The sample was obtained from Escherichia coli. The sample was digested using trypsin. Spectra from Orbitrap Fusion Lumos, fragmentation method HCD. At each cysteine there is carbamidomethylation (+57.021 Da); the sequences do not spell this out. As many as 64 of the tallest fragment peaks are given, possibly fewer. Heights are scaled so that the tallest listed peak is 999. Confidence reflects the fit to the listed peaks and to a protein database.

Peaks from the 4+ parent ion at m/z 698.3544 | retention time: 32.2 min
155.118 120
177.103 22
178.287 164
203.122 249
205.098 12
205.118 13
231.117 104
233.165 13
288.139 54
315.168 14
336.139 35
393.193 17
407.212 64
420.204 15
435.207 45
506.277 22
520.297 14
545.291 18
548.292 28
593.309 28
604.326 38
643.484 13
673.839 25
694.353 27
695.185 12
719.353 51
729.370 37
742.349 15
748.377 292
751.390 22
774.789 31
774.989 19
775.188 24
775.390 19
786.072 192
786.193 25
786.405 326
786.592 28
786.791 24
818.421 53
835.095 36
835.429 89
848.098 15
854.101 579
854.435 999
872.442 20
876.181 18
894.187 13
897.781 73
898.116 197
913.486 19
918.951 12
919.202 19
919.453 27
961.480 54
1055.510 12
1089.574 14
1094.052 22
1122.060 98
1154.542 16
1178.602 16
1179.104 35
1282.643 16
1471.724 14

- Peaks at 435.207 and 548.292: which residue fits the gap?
  The separation is 113.085, consistent with leucine or isoleucine (L/I) at residue mass 113.084.

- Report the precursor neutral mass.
  2789.388 Da = 4 × (m/z − 1.00728).

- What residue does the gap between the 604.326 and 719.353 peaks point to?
  The gap equals 115.027 and corresponds to aspartate (D), which has a residue mass of 115.027.

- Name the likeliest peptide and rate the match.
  {"VMGFIGGTSDRPAPISDKE(me)VDAIMNR": "high"}

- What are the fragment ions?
  420.20 [y3]; 604.33 [y5]; 719.35 [y6]; 818.42 [y7]; 961.48 [y8]; 1089.57 [y9]; 545.29 [y9^2+]; 751.39 [y13^2+]; 835.43 [y15^2+]; 913.49 [y16^2+]; 729.37 [y20^3+]; 1122.06 [y21^2+]; 748.38 [y21^3+]; 1178.60 [y22^2+]; 786.07 [y22^3+]; 835.10 [y23^3+]; 854.10 [y24^3+]; 897.78 [y25^3+]; 231.12 [b2]; 288.14 [b3]; 435.21 [b4]; 548.29 [b5]; 1094.05 [b21^2+]; 694.35 [y12-NH3^2+]; 203.12 [a2]; 407.21 [a4]; 520.30 [a5]; 177.10 [int. GF-CO]; 205.10 [int. GF]; 336.14 [int. MGF]; 786.41 [y22^3+ iso1]; 854.44 [y24^3+ iso1]; 898.12 [y25^3+ iso1]; 1179.10 [y22^2+ iso1]

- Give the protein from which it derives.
  Transcription termination/antitermination protein NusG (nusG, P0AFG1), residues 89 to 114.

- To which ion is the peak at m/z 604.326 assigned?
  The ion observed at m/z 604.326 is y5. It represents the last 5 residues (AIMNR), charge 1+.

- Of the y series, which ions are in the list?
  y3, y5, y6, y7, y8, y9, y13, y15, y16, y20, y21, y22, y23, y24 and y25.